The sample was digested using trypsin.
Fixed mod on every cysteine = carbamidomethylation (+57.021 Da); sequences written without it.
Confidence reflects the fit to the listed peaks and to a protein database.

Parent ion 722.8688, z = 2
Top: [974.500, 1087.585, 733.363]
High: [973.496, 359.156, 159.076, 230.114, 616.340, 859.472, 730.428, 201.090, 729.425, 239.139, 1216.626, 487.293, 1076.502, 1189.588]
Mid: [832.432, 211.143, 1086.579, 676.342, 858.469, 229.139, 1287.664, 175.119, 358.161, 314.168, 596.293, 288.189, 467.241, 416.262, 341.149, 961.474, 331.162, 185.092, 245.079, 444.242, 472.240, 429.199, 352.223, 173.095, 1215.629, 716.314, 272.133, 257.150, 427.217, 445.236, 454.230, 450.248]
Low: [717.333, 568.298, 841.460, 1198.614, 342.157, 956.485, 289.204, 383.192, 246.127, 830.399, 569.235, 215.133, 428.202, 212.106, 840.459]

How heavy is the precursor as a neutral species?
1443.723 Da, the result of (m/z minus 1.00728) times 2.

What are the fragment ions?
  175.12 y(1)
  416.26 y(3)
  616.34 y(5)
  729.43 y(6)
  858.47 y(7)
  973.50 y(8)
  1086.58 y(9)
  1215.63 y(10)
  159.08 b(2)
  230.11 b(3)
  359.16 b(4)
  472.24 b(5)
  716.31 b(7)
  840.46 y(7)-H2O
  212.11 b(3)-H2O
  341.15 b(4)-H2O
  454.23 b(5)-H2O
  331.16 a(4)
  444.24 a(5)
  358.16 ELD internal
  429.20 AELD internal

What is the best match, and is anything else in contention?
SAAELDELEAQIR (0.99)